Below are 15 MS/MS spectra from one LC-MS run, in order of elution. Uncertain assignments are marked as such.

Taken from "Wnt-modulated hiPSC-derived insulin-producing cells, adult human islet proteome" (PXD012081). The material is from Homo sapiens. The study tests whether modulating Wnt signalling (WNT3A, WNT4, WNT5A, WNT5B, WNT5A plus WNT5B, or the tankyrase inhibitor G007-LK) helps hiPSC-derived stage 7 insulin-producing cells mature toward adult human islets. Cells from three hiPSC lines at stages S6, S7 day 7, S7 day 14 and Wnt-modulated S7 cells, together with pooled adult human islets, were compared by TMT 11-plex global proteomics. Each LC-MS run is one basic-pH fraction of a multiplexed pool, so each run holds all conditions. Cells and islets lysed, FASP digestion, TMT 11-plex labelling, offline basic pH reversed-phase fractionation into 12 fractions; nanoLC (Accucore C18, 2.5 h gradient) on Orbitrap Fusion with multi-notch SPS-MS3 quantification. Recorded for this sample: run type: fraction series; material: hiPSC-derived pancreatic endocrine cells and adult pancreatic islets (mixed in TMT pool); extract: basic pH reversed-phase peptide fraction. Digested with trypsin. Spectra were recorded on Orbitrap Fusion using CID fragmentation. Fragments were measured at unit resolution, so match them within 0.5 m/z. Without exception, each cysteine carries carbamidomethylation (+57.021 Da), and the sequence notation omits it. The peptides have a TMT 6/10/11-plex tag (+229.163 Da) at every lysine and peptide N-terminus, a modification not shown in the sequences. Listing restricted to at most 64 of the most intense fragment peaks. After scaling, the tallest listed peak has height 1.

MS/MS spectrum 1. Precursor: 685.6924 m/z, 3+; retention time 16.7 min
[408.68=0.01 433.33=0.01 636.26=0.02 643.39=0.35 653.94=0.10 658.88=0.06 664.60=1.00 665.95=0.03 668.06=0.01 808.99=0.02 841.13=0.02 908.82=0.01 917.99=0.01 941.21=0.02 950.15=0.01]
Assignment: VKESM[+15.9949]QM[+15.9949]QVEAER (confidence 90%)
Fragment matches: b7-H2O²⁺ (653.94)

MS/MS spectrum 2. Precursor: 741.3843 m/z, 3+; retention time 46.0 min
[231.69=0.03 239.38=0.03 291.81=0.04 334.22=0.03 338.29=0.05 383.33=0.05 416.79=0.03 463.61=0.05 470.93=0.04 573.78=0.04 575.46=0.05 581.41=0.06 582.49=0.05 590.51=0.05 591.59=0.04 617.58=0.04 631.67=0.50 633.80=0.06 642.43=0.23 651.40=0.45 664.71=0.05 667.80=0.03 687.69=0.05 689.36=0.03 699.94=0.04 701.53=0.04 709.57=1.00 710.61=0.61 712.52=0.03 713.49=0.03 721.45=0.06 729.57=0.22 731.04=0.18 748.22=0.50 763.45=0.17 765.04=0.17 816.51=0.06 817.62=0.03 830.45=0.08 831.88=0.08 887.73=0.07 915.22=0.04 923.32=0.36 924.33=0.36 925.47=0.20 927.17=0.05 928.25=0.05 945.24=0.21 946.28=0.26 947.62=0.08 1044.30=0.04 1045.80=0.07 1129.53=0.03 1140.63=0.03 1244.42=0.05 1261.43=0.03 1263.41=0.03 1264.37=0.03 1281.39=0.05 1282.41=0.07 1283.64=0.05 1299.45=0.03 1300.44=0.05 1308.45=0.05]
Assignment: unassigned

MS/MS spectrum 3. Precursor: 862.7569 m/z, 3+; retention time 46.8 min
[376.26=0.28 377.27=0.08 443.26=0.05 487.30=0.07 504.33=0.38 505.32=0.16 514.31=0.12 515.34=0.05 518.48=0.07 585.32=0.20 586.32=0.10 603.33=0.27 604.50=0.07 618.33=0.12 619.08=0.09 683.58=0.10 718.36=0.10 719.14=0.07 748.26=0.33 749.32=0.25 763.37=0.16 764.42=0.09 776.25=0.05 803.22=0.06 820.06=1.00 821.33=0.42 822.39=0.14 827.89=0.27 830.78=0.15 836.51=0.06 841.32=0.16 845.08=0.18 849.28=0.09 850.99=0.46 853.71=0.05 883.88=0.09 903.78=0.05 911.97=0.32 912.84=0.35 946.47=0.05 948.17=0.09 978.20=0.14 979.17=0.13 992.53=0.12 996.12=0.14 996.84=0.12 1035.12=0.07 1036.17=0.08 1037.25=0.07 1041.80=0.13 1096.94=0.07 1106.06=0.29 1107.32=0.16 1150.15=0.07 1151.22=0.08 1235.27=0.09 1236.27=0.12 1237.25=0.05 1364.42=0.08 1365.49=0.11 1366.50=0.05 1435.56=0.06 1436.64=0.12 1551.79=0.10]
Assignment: no peptide assigned

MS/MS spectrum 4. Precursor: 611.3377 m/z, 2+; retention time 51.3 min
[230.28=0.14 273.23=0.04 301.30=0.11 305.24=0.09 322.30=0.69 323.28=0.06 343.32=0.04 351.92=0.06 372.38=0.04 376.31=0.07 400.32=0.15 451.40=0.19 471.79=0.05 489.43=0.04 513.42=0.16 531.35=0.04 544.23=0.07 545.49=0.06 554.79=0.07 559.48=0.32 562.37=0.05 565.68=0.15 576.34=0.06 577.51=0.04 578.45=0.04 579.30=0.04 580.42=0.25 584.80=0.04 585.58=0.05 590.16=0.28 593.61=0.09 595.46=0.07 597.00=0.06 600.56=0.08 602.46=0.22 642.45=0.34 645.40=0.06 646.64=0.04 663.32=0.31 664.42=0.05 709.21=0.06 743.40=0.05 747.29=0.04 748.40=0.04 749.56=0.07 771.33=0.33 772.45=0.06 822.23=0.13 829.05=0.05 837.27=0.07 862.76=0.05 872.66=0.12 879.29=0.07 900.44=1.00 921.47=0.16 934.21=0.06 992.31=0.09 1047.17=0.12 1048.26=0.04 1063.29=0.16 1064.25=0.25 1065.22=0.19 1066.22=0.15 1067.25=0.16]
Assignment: AVLEEEFR (confidence 75%)
Fragment matches: b6 (900.44), y2 (322.30), b4 (642.45), b5 (771.33), y4 (580.42), prec-H2O²⁺ (602.46), y3 (451.40), b3 (513.42), y7 (921.47), b2 (400.32), y6 (822.23), b1 (301.30), y2-NH3 (305.24), b5 iso1 (772.45), y5 (709.21), y4-H2O (562.37), a2 (372.38), a1 (273.23)

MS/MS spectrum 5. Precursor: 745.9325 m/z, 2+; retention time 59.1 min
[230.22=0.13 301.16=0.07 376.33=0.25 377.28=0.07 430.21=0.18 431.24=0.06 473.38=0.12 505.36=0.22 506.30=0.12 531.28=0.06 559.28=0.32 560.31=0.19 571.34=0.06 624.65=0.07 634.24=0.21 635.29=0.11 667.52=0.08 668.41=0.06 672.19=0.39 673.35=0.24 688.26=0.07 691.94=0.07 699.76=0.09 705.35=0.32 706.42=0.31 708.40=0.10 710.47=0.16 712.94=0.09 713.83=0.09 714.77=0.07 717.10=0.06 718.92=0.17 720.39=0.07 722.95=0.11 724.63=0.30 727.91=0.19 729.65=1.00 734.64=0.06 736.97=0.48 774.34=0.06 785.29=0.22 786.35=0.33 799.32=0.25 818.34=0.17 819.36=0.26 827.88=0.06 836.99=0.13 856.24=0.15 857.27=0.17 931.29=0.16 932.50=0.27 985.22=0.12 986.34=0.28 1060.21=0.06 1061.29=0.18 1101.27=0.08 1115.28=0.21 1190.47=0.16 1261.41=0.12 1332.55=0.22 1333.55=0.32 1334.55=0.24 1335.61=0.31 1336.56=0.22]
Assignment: AEELLAEEK with an M+1 precursor (confidence 90%)
Fragment matches: b4 (672.19), b3 (559.28), y4 (705.35), y1 (376.33), y2 (505.36), b5 (785.29), y3 (634.24), b2 (430.21), y5 (818.34), y6 (931.29), b6 (856.24), y3 iso1 (635.29), y4-NH3 (688.26), b1 (301.16), y1 iso1 (377.28), a3 (531.28), b2 iso1 (431.24)

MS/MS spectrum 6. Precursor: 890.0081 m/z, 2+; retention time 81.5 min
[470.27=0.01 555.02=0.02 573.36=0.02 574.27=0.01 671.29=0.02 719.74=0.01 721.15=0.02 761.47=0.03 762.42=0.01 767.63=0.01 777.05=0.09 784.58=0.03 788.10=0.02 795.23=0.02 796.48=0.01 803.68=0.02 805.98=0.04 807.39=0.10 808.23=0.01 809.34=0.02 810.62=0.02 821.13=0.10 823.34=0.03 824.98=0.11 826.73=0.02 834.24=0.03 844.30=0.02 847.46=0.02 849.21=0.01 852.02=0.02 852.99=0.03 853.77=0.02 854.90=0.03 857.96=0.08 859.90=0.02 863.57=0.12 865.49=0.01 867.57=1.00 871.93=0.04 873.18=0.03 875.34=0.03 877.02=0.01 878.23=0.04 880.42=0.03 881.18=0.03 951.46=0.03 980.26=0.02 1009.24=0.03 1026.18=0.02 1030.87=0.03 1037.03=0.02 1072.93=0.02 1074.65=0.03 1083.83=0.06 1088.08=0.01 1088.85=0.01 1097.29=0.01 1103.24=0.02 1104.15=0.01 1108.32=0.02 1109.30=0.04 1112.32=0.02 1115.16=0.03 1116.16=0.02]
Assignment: unidentified

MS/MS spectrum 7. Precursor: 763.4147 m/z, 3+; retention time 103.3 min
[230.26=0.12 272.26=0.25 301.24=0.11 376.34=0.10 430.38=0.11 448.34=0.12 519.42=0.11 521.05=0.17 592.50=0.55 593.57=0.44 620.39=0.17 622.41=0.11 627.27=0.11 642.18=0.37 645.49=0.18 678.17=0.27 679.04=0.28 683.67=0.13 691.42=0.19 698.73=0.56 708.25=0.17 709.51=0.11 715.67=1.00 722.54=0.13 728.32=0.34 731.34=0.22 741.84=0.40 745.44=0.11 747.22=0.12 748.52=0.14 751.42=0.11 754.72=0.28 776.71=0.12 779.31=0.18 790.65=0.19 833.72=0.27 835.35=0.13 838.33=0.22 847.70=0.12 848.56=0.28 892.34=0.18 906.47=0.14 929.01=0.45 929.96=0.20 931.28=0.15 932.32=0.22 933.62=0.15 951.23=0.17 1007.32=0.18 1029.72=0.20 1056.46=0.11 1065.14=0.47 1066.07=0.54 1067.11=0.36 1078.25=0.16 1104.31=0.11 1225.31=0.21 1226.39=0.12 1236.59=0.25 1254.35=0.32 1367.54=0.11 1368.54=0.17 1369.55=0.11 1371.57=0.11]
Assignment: no reliable match

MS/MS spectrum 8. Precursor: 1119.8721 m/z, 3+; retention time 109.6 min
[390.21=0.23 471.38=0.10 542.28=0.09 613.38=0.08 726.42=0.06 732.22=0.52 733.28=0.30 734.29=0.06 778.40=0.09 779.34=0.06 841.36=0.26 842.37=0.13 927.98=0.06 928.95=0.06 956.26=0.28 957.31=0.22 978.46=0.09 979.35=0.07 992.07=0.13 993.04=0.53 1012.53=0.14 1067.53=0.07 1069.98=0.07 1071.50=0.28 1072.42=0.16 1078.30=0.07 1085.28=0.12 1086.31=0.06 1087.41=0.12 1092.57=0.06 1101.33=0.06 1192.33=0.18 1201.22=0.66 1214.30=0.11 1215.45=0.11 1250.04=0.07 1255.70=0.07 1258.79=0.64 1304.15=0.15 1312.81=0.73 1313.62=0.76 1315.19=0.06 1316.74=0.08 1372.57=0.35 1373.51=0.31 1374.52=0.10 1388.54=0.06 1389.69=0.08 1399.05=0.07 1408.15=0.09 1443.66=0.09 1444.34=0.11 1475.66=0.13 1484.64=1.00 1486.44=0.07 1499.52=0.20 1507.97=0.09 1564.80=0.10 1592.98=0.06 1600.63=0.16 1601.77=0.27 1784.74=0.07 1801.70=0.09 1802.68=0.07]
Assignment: unknown

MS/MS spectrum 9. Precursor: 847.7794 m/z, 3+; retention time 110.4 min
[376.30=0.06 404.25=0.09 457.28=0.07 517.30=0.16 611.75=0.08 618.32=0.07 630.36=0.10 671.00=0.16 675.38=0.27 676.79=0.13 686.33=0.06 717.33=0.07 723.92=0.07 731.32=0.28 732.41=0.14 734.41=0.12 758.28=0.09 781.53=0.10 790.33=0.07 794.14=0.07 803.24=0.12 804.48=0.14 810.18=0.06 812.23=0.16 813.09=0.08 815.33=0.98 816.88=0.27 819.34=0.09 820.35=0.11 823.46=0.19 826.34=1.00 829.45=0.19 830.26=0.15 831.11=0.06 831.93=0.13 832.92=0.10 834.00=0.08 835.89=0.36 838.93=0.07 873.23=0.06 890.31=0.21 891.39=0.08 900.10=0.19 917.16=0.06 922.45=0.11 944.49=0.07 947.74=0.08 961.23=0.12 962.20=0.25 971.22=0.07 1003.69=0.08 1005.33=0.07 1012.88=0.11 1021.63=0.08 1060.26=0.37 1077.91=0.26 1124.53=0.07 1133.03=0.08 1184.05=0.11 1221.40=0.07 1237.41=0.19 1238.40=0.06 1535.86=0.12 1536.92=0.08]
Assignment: unknown

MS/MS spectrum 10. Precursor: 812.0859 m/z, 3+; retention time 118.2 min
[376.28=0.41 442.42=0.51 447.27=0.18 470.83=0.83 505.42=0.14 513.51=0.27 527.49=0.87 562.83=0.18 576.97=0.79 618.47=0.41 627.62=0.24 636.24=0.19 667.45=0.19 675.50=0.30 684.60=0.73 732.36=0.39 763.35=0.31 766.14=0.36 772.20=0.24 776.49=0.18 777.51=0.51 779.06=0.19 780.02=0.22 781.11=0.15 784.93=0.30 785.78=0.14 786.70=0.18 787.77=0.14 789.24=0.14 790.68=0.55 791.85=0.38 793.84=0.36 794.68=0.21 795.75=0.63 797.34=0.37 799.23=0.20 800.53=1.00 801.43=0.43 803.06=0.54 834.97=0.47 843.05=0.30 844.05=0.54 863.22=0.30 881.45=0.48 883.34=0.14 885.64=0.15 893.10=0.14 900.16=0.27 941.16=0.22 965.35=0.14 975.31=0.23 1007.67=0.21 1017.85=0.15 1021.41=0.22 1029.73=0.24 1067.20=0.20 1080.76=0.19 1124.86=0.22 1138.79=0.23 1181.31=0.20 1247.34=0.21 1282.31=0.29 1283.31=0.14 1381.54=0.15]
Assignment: none found

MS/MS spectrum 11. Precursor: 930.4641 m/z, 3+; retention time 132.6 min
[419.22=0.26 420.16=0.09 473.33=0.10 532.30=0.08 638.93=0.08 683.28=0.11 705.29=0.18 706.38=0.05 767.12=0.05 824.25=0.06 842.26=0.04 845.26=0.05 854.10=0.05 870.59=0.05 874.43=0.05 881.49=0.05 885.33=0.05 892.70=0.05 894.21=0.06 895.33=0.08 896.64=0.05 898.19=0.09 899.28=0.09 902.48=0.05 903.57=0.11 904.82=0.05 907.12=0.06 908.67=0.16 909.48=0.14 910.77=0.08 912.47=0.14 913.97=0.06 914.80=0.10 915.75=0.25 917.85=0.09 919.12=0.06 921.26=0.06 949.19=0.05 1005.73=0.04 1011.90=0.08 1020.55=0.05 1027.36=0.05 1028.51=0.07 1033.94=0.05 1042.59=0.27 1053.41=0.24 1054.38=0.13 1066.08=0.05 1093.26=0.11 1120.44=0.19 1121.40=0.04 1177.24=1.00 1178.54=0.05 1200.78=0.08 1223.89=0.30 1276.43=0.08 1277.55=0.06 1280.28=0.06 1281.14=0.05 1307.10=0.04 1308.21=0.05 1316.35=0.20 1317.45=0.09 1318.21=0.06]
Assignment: no confident match

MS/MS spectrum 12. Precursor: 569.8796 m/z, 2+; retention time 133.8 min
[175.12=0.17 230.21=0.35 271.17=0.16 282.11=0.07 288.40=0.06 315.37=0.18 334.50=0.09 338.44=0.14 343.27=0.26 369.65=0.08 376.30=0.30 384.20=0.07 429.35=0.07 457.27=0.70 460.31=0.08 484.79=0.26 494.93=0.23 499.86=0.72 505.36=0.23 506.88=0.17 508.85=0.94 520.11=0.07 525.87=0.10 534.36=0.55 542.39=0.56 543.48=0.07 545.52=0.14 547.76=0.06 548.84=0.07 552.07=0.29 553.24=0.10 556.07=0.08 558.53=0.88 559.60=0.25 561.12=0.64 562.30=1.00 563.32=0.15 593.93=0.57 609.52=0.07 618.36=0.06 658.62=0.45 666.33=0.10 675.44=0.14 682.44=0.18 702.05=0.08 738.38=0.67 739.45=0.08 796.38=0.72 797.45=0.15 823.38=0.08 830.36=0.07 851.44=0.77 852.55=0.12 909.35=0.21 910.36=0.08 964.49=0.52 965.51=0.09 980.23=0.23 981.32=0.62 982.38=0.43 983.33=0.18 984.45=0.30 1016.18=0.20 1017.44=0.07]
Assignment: LNIPAILR (confidence 55%)
Fragment matches: b6 (851.44), y7 (796.38), b2 (457.27), b5 (738.38), prec-H2O²⁺ (561.12), a3 (542.39), b7 (964.49), b1 (343.27), y6 (682.44), y1 (175.12), y2-NH3 (271.17), y7 iso1 (797.45), b6 iso1 (852.55), b7 iso1 (965.51), b5 iso1 (739.45), a2 (429.35), y3-NH3 (384.20)

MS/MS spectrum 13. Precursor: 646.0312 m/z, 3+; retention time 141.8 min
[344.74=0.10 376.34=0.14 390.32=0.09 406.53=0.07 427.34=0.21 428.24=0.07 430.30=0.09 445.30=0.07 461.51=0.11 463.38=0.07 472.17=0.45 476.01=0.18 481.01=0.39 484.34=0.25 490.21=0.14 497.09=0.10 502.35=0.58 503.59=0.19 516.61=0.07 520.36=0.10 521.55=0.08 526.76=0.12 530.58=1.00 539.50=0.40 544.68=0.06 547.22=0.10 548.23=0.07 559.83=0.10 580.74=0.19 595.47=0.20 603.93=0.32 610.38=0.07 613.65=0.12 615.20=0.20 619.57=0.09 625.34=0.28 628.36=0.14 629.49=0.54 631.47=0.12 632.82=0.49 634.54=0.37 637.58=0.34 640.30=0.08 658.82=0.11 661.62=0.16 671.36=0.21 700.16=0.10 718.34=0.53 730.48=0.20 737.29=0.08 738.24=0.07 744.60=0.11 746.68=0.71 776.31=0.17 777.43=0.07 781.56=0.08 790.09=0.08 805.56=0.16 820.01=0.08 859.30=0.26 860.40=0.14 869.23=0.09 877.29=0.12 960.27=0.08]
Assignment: none found

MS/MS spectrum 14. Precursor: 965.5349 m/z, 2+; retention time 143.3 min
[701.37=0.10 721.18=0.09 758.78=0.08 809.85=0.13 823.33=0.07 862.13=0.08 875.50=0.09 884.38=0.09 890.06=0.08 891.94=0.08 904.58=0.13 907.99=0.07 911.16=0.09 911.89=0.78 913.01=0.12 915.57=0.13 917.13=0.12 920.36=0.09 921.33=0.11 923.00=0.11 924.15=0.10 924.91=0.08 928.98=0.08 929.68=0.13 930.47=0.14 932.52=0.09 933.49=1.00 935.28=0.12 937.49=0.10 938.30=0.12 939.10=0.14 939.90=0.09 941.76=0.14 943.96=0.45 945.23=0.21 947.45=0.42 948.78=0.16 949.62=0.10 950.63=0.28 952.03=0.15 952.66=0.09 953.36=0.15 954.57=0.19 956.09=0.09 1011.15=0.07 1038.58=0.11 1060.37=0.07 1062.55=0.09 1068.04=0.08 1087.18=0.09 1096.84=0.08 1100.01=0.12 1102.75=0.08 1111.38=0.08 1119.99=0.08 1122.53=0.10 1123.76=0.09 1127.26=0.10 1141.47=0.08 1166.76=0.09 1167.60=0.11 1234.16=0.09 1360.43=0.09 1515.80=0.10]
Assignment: no reliable match

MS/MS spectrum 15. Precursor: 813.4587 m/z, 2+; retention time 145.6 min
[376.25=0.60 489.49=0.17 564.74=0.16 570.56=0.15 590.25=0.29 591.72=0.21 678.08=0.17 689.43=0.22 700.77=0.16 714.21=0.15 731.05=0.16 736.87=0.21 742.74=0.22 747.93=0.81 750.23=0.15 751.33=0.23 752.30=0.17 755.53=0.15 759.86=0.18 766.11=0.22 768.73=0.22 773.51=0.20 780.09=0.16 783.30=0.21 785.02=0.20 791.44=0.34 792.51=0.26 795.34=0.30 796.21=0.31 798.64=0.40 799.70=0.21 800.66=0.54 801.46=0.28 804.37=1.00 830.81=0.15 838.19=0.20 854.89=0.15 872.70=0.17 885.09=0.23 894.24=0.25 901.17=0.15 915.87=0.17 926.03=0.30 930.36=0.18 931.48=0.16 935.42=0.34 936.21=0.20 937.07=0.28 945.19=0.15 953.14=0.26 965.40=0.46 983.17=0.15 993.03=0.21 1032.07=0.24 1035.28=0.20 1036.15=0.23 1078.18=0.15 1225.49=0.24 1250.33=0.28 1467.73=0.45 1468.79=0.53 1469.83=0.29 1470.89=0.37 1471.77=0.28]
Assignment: no confident match